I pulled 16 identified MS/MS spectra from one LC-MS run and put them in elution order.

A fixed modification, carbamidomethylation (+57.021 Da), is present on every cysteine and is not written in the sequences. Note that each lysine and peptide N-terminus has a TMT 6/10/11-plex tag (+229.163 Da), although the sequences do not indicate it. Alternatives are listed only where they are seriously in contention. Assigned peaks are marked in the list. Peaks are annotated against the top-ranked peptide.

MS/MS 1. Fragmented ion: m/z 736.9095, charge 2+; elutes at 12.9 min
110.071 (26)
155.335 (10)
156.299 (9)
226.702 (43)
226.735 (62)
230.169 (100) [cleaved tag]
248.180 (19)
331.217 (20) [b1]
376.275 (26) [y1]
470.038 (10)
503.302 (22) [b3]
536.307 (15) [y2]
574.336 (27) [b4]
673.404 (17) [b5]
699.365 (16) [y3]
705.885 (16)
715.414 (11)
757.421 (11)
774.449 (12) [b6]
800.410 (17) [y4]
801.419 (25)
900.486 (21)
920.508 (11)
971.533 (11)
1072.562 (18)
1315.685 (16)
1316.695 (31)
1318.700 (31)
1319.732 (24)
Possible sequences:
1) TATAVTYCK (prob. 99%)
Molecular formula: C59[13C]8H111N13[15N]2O19S | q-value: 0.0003 | Protein: Small ribosomal subunit protein uS9y (RPS16B, Q9M8X9)

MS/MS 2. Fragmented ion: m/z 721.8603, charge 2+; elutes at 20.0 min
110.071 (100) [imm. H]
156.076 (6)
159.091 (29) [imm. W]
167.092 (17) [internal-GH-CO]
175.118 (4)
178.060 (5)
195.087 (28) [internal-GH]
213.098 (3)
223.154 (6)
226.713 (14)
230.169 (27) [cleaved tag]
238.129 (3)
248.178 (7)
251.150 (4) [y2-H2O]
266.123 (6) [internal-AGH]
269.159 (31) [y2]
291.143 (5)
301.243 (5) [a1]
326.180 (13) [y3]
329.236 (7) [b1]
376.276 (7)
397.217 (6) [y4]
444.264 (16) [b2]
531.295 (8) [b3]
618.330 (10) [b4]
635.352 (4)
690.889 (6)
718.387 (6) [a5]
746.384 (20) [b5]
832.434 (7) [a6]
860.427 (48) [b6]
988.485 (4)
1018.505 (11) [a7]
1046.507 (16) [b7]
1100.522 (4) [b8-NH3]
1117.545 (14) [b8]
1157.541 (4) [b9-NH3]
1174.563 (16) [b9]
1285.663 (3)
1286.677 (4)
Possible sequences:
1) VDSSQNWAGHI (prob. 99%)
Molecular formula: C60[13C]4H96N17[15N]O20 | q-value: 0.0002

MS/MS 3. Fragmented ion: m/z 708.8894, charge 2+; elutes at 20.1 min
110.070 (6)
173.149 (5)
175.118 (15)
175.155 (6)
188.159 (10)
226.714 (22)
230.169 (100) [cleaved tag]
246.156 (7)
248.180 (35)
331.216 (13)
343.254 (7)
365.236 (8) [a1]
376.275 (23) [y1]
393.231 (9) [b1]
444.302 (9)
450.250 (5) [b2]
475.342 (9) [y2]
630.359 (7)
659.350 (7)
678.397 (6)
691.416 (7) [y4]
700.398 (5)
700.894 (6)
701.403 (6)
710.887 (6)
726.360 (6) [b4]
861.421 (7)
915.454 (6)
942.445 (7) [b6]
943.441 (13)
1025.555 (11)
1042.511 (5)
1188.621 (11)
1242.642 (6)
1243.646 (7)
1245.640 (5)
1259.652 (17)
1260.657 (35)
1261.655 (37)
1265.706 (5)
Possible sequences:
1) YGFESEVK (prob. 99%)
Molecular formula: C60[13C]8H103N11[15N]2O19 | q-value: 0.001

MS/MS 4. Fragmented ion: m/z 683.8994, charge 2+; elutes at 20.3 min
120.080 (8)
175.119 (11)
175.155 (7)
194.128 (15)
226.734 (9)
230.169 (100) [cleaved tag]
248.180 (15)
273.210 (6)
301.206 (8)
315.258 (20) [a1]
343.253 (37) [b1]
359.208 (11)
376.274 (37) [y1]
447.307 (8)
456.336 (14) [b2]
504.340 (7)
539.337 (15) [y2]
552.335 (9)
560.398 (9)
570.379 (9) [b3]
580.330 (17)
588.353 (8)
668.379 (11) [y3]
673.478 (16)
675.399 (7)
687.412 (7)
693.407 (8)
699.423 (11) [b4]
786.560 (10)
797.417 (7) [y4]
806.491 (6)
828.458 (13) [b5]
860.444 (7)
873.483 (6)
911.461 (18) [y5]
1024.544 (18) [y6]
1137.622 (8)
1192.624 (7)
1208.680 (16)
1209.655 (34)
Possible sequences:
1) LINEEYK (prob. 99%)
Molecular formula: C57[13C]8H105N11[15N]2O18 | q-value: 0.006 | Protein: Histone-binding protein MSI1 (MSI1, O22467)

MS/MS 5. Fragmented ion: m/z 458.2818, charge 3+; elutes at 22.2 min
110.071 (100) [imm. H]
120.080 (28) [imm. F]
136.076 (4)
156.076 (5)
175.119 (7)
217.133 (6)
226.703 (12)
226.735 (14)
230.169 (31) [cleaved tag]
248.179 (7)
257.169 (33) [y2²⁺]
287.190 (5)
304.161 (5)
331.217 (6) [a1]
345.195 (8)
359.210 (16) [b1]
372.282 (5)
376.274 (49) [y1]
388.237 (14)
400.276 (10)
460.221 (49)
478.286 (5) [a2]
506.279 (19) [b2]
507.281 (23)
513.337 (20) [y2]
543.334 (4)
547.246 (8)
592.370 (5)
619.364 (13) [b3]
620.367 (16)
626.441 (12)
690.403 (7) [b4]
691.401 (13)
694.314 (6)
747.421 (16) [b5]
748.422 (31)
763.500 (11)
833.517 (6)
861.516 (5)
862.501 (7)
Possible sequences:
1) EFIAGLHK (prob. 99%)
Molecular formula: C59[13C]8H107N13[15N]2O15 | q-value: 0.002

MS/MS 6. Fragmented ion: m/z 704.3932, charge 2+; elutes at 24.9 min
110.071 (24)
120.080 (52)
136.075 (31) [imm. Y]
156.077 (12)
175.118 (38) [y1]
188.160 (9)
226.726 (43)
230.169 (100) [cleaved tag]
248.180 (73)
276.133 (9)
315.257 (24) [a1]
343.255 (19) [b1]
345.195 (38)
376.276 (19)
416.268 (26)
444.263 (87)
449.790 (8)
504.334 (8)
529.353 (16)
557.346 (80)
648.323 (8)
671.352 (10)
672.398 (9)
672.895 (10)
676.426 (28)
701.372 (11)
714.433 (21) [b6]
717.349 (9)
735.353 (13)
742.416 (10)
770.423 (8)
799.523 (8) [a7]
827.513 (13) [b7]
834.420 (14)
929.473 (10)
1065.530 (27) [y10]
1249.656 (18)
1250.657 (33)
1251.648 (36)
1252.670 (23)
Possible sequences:
1) IGGLSGIYNER (prob. 90%)
Molecular formula: C59[13C]4H103N16[15N]O19 | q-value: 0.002

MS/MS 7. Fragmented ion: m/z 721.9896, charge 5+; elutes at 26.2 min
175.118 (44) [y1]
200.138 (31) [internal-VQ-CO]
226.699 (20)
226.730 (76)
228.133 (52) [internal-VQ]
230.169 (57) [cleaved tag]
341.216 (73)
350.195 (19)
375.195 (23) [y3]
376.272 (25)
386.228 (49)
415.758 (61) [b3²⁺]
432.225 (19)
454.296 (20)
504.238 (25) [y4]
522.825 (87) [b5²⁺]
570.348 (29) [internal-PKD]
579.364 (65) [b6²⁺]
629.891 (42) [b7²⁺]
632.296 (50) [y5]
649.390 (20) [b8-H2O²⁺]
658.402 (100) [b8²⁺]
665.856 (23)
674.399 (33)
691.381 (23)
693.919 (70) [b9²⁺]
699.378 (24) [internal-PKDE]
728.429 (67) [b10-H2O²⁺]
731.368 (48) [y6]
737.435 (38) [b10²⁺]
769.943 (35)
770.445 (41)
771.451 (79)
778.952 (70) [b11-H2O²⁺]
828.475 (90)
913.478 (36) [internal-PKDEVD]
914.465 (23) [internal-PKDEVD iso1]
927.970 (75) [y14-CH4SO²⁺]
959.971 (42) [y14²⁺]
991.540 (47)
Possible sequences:
1) KQDITITGASTLPKDEVDQM[Oxidation]VQEAER (prob. 99%)
Molecular formula: C145[13C]12H264N37[15N]3O53S | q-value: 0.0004

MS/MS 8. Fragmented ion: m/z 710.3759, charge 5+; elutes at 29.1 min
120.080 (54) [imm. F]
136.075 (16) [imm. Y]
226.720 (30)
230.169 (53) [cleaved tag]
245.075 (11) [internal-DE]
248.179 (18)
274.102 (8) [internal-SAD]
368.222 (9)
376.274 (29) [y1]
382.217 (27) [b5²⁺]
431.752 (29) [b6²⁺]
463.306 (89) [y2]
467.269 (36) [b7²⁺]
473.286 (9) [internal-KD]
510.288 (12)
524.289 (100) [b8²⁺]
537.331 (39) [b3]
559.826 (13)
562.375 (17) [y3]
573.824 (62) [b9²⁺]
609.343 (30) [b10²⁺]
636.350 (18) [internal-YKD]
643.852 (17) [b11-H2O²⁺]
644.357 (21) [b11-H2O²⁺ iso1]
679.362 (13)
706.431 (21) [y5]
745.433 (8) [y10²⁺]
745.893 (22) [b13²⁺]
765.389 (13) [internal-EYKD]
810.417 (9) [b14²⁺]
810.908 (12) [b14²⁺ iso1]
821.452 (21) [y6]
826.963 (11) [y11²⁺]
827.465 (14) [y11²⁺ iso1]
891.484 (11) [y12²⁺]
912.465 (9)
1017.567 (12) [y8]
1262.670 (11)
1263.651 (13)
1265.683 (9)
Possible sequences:
1) GIHPEVANVASADEFEYKDPVDGSVSK (prob. 99%)
Molecular formula: C149[13C]12H250N35[15N]3O51 | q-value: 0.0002

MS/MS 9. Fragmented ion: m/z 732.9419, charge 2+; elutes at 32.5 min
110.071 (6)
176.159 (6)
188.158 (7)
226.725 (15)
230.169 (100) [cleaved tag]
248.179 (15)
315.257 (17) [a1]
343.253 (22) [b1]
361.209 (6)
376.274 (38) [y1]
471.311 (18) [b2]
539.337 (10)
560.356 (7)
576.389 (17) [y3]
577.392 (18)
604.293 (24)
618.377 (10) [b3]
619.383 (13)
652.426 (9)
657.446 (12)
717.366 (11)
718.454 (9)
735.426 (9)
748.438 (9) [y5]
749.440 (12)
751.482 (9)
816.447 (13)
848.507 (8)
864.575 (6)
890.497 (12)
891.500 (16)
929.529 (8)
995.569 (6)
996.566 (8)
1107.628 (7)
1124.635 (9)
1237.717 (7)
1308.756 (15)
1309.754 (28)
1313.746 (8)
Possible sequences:
1) LQFVGDSLK (prob. 99%)
Molecular formula: C62[13C]8H115N13[15N]2O18 | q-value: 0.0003

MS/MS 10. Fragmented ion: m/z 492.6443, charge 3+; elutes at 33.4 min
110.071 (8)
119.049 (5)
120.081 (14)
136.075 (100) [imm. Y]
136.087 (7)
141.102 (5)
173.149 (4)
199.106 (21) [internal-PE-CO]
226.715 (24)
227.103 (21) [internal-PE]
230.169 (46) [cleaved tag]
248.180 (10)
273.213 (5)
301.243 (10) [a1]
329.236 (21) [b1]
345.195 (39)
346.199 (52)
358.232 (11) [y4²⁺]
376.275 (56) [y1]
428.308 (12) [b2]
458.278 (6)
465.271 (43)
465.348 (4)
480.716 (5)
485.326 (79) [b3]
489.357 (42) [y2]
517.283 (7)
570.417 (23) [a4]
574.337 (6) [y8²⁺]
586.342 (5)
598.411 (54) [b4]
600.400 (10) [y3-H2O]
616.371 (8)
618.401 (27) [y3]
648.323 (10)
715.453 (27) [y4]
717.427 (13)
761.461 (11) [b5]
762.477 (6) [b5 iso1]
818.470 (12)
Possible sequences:
1) VVGIYPEIK (prob. 99%)
Molecular formula: C65[13C]8H120N12[15N]2O17 | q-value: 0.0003

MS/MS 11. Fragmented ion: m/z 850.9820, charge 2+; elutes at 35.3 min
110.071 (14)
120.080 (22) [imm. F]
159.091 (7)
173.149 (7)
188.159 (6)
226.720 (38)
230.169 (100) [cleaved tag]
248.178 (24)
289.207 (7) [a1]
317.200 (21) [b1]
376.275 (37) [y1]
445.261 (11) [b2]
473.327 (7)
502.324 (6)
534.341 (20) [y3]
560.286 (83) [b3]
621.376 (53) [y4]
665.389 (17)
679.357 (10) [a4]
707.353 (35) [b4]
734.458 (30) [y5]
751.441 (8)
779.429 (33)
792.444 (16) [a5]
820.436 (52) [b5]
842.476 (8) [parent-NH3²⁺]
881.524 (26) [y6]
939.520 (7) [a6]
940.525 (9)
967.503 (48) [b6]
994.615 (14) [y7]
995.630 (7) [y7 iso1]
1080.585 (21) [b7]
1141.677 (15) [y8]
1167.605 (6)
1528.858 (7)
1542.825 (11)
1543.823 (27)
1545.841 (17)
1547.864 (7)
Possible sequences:
1) SQDFLFISGTK (prob. 99%)
Molecular formula: C73[13C]8H127N15[15N]2O22 | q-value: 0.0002

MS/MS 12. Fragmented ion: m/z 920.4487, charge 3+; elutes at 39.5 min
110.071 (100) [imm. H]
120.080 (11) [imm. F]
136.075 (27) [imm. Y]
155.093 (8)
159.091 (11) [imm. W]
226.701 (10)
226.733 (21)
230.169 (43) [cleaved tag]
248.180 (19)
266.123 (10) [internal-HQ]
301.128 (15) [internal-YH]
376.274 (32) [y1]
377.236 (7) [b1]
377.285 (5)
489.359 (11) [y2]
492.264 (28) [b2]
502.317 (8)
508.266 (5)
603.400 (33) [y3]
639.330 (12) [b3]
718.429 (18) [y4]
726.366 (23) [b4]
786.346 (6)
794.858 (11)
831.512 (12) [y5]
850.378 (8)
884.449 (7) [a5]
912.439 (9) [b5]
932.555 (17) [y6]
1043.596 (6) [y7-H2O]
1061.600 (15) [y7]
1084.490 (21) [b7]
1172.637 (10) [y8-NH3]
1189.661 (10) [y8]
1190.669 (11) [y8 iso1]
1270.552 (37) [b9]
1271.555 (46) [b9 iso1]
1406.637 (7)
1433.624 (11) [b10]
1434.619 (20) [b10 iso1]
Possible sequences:
1) FDFSWGDADYHQETLDNLK (prob. 99%)
Molecular formula: C120[13C]8H181N27[15N]2O39 | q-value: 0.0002

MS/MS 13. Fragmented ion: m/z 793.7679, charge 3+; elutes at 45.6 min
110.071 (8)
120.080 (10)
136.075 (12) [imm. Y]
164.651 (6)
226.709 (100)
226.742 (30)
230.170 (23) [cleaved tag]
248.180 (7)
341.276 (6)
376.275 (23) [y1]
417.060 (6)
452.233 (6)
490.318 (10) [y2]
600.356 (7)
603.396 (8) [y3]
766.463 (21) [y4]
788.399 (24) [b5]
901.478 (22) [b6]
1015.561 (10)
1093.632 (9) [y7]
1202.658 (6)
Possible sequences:
1) NDVTELIGNTPMVYLNK (prob. 90%)
Molecular formula: C100[13C]8H177N23[15N]2O32S | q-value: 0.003

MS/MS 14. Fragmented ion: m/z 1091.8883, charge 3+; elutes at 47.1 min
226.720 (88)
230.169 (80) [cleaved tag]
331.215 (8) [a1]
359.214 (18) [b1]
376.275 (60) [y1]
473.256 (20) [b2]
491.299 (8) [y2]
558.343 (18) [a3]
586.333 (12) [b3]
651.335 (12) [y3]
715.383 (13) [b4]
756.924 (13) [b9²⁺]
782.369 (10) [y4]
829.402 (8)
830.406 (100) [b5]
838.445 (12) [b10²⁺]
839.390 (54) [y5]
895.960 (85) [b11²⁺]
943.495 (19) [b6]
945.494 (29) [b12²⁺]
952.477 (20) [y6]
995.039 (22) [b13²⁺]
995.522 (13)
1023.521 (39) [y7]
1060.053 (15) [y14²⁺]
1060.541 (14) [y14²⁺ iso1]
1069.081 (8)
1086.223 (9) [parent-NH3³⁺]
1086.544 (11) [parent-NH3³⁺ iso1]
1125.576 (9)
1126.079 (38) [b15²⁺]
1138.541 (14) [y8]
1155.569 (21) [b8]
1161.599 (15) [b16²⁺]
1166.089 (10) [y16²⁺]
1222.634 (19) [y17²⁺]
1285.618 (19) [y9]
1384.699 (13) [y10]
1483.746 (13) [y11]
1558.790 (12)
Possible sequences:
1) ENIEDLPDKYDVVFDAIGMCDK (prob. 99%)
Molecular formula: C136[13C]12H232N29[15N]3O46S2 | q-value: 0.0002

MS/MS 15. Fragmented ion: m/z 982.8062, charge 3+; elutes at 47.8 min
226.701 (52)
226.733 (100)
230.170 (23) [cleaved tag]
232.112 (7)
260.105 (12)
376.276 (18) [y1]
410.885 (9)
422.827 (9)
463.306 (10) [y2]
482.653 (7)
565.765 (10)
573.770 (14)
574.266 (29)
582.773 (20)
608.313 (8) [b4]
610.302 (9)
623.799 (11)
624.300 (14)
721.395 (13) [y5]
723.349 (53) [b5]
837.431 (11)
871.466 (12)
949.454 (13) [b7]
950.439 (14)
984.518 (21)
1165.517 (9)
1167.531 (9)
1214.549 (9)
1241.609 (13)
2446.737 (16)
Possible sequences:
1) GSFSDPENTVVCVLDNFDGNSSK (prob. 90%)
Molecular formula: C120[13C]8H198N30[15N]2O45S | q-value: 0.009

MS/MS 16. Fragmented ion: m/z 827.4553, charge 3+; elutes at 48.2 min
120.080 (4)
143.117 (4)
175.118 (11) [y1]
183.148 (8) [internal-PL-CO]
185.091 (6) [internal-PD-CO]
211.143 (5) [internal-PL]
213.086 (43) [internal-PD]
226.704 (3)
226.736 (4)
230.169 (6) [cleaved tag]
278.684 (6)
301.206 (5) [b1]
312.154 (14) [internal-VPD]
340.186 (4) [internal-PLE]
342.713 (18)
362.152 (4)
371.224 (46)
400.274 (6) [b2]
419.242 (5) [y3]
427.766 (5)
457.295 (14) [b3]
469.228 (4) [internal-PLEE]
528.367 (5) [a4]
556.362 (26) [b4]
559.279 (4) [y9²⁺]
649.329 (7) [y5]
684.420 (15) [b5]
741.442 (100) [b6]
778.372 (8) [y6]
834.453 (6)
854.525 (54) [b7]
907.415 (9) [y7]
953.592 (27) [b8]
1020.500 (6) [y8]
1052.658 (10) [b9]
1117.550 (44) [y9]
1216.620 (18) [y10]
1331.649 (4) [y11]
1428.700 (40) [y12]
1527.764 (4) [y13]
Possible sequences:
1) AVGVQGLVVPDVPLEETEMLR (prob. 99%)
Molecular formula: C107[13C]4H187N26[15N]O34S | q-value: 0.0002

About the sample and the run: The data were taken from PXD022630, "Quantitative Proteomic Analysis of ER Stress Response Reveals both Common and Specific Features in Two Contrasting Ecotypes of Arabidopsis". The sample under study is from Arabidopsis thaliana. Whole 9-day-old seedlings treated 12 h with 5 µg/mL tunicamycin or untreated; urea lysis, TCA precipitation, trypsin digestion, TMT labelling, high-pH reverse-phase fractionation, nanoLC-MS/MS on Q Exactive Plus. Sample conditions: material: whole seedlings. The proteins were cleaved with trypsin. MS/MS fragmentation: HCD.